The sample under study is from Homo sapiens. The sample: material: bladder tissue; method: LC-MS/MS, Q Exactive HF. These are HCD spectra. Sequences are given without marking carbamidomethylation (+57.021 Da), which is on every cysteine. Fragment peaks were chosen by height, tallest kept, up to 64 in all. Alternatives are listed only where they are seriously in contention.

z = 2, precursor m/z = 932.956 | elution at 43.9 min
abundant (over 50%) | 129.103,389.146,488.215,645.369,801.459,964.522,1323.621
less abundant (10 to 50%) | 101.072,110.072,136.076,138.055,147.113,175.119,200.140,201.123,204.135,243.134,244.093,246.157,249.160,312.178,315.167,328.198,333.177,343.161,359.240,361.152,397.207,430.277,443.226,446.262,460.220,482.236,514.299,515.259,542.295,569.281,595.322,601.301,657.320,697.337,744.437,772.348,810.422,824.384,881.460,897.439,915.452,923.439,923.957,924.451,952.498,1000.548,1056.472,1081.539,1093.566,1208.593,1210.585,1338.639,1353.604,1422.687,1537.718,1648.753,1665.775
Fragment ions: 175.119: y1 +R | 246.157: y2 +A | 359.240: y3 +L | 430.277: y4 +A | 645.369: y6 +SQ | 744.437: y7 +V | 801.459: y8 +G | 964.522: y9 +Y | 1093.566: y10 +E | 1208.593: y11 +D | 1323.621: y12 +D | 1422.687: y13 +V | 1537.718: y14 +D | 1665.775: y15 +Q | 897.439: y16++ +K | 200.140: b2 +AK | 328.198: b3 +Q | 443.226: b4 +D | 542.295: b5 +V | 657.320: b6 +D | 772.348: b7 +D | 1648.753: y15-NH3 | 824.384: y15-H2O++ | 514.299: a5 | 923.957: p-H2O++ | 924.451: p-NH3++ | 244.093: int(QD) | 315.167: int(VSQ) | 343.161: int(QDV) | 101.072: Q immonium | 136.076: Y immonium
Match: AKQDVDDEYGVSQALAR
Estimated probability: 99%
Modifications: none; Monoisotopic mass: 1863.8963 Da; Intensity explained: 54%; Bond coverage: 15 of 16; Protein match: SWI/SNF-related matrix-associated actin-dependent regulator of chromatin subfamily A member 4 (SMARCA4, P51532); Protein positions: 710-726; Observed mass: 1863.897 Da